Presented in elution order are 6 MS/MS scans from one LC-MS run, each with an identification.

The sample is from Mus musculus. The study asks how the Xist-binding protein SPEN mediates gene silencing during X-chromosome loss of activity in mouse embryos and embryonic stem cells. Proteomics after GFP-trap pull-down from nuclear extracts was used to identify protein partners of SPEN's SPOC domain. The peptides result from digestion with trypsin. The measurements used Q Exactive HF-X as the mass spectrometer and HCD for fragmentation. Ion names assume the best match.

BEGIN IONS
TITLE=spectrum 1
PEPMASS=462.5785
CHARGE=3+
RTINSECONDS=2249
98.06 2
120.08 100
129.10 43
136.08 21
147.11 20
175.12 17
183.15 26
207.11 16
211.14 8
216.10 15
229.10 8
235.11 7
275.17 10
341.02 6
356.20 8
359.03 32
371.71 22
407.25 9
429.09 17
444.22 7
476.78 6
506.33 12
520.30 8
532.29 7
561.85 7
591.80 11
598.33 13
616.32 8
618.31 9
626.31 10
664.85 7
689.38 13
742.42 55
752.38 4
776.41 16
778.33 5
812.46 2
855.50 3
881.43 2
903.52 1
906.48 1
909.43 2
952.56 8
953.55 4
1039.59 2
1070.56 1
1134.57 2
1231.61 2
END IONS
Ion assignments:
175.12  y1
216.10  b2
371.71  y6^2+
476.78  y8^2+
520.30  y9^2+
742.42  y6
855.50  y7
952.56  y8
1039.59  y9
Peptide call: TNMSPIPKDNLR (confidence 99%)
Formula: C58H100N18O19S; Mass error: +0.3 ppm; Organism: Mus musculus

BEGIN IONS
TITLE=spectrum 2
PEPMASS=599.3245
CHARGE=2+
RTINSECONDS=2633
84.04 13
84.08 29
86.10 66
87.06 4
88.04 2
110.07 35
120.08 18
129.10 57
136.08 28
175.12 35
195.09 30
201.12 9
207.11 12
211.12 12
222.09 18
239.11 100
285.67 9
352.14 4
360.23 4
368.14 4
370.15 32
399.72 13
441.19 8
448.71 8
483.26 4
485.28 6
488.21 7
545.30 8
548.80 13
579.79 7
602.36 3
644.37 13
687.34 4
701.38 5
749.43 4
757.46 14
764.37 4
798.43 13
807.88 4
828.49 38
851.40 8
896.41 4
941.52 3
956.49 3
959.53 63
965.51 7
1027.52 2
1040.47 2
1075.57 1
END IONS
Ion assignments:
84.04  E-H2O immonium
86.10  L/I immonium
110.07  H immonium
175.12  y1
211.12  a2
239.11  b2
352.14  b3-H2O
370.15  b3
441.19  b4
545.30  y4
548.80  y9^2+
644.37  y5
757.46  y6
764.37  b7-NH3
828.49  y7
941.52  y8-H2O
959.53  y8
Peptide call: THMALVQLER (confidence 99%)
Formula: C51H88N16O15S; Mass error: +0.7 ppm; Organism: Mus musculus

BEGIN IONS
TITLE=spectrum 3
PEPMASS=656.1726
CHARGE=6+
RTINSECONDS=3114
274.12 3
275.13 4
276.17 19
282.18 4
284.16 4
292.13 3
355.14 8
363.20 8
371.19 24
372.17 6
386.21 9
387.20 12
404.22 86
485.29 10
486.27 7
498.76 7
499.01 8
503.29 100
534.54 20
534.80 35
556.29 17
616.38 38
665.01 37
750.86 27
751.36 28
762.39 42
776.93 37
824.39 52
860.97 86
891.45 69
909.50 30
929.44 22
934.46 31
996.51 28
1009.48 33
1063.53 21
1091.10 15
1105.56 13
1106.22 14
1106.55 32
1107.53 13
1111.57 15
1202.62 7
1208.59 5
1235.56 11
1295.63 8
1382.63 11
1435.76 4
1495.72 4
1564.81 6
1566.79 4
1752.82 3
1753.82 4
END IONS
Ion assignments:
274.12  int FSG-H2O
275.13  int HH
276.17  y2
292.13  int FSG
363.20  int PPAP
371.19  b4
386.21  y3-H2O
387.20  y3-NH3
404.22  y3
486.27  y4-NH3
503.29  y4
616.38  y5
776.93  y14^2+
860.97  y16^2+
909.50  y17^2+
1009.48  b19^2+
1106.22  b32^3+
1106.55  b32^3+ M+1
1752.82  b16
1753.82  b16 M+1
Peptide call: DAALFSGDDLKHAHHHPPAPPPAAGPRLPSEELVQTR (confidence 90%)
Formula: C174H267N53O52; Mass error: +1.1 ppm; Organism: Mus musculus

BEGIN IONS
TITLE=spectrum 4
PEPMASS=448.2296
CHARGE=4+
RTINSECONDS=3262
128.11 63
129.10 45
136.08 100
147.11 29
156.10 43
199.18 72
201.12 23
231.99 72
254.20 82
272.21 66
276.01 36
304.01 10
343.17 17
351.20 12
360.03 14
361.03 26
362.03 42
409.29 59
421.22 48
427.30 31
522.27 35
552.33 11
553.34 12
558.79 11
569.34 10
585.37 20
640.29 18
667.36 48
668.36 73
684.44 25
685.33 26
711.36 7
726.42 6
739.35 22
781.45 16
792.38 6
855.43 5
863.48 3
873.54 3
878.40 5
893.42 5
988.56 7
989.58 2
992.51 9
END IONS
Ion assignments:
129.10  y1-H2O
136.08  Y immonium
147.11  y1
201.12  b2
343.17  y6^2+
351.20  y3
522.27  y5
640.29  b6
685.33  y6
711.36  b14-H2O^2+
739.35  b7
855.43  y8
992.51  b10
Peptide call: VTMNGHVPVGLYGNGFK (confidence 90%)
Formula: C81H124N22O22S; Mass error: -4.9 ppm; Organism: Mus musculus

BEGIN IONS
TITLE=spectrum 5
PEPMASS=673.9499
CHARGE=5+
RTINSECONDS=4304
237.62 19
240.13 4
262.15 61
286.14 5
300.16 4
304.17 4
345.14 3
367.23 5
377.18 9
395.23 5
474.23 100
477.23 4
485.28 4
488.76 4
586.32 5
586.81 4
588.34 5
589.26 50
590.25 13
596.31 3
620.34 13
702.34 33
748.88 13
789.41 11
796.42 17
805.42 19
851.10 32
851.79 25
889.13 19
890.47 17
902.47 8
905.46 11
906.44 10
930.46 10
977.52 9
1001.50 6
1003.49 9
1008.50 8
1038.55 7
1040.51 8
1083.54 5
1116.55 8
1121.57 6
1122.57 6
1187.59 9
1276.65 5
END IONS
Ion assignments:
237.62  y4^2+
262.15  y2
300.16  int LAD
377.18  y3
474.23  y4
589.26  y5
702.34  b6
851.10  b23^3+
930.46  y8
1001.50  y9
1116.55  b10
1122.57  prec^3+
1187.59  b11
Peptide call: TSEDIRTEALAKEIVHQDKSLADILDPDSR (confidence 90%)
Formula: C142H237N41O53; Mass error: +0.6 ppm; Organism: Mus musculus

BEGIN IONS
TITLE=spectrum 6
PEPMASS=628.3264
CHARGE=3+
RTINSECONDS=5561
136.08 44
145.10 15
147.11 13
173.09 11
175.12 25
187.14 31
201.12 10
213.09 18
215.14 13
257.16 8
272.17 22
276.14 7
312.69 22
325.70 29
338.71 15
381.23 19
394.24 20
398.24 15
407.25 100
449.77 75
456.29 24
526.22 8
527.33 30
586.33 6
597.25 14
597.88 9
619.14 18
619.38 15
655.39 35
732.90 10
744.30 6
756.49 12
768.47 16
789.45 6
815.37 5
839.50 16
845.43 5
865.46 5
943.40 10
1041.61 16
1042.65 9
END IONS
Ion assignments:
145.10  a2
173.09  b2
175.12  y1
272.17  y2
456.29  y4
526.22  int PDPSE
527.33  y5
597.25  int PDPSEA
655.39  y6
768.47  y7
839.50  y8
Peptide call: TAPDPSEAFQALQAALPR (confidence 90%)
Formula: C83H131N23O27; Mass error: -0.6 ppm; Organism: Mus musculus